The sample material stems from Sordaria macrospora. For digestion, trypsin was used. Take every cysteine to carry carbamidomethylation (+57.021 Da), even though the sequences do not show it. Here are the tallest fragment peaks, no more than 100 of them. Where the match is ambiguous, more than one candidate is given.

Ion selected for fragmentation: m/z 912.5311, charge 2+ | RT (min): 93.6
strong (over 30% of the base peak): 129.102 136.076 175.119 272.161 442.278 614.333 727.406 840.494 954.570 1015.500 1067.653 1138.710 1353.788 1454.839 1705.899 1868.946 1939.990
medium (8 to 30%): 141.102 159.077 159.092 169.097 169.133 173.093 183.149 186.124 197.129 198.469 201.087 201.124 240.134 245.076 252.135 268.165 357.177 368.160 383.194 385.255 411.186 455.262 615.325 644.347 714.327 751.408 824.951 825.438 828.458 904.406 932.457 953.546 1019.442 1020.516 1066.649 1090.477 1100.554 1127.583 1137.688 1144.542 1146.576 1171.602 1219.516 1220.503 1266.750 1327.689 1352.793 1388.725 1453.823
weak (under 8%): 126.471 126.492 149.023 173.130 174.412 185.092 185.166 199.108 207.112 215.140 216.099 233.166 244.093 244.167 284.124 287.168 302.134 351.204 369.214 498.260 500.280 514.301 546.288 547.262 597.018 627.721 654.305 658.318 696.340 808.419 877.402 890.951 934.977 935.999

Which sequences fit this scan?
{"TGLVTSQALLLLGDGLPR": "99%"}

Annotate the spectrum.
272.161 b3, 840.494 y8, 175.119 y1, 442.278 y4, 614.333 y6, 727.406 y7, 385.255 y3, 1137.688 y11, 268.165 GLP internal, 1453.823 y14, 383.194 DGLP internal, 159.077 b2, 1352.793 y13, 1066.649 y10, 244.167 a3

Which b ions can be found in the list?
b2 and b3.

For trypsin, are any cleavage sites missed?
Count: 0.

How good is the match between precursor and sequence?
With a calculated m/z of 912.5331, the error comes to -2.2 ppm.

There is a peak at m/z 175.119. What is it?
m/z 175.119 is assigned as y1, that is, the last residue (R), charge 1+.